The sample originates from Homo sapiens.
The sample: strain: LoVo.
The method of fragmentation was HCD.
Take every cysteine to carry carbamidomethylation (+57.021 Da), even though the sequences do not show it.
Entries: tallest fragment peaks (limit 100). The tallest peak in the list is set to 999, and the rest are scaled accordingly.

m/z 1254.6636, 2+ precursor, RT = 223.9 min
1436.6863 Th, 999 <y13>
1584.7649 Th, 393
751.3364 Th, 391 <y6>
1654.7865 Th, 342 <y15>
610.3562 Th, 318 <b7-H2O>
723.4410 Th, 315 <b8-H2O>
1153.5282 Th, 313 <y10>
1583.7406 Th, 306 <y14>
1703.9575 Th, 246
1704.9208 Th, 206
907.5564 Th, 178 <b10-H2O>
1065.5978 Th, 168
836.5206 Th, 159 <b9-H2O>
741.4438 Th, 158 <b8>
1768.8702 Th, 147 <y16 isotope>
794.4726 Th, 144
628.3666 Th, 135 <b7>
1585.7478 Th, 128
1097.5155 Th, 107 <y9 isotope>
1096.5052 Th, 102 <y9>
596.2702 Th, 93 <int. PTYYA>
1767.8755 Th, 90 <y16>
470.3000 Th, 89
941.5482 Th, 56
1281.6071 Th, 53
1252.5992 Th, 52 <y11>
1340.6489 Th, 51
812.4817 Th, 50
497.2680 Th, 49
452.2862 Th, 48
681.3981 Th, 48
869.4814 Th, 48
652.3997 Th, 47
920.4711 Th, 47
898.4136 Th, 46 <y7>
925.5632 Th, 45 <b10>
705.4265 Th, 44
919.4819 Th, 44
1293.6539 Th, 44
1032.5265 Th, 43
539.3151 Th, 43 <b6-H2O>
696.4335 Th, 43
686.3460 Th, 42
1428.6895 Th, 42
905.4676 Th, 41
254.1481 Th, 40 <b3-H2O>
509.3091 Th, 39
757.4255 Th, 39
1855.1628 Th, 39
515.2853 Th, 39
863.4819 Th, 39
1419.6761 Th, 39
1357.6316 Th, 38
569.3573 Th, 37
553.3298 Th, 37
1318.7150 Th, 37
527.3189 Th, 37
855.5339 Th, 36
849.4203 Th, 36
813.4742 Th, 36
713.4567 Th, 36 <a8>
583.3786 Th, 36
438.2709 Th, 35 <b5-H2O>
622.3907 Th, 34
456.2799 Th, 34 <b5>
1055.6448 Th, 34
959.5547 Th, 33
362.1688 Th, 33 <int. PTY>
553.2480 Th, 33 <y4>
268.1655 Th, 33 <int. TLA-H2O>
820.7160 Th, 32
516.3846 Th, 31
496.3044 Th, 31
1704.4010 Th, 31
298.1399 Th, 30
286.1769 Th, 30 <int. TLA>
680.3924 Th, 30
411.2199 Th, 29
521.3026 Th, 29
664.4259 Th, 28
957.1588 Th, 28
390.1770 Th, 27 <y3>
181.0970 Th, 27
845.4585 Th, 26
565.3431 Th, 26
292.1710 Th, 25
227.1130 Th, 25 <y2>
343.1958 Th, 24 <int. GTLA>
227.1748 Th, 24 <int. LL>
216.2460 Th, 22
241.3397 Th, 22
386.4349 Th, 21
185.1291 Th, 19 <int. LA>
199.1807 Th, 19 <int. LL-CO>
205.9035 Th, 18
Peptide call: LGTLATALLAFPSVGPTFPTYYAH (very high, 98%)
Modified residues: none
Monoisotopic mass: 2507.3100 Da
Precursor mass error: +1.0 ppm
Cleavages seen: 14 of 23
Precursor neutral mass: 2507.313 Da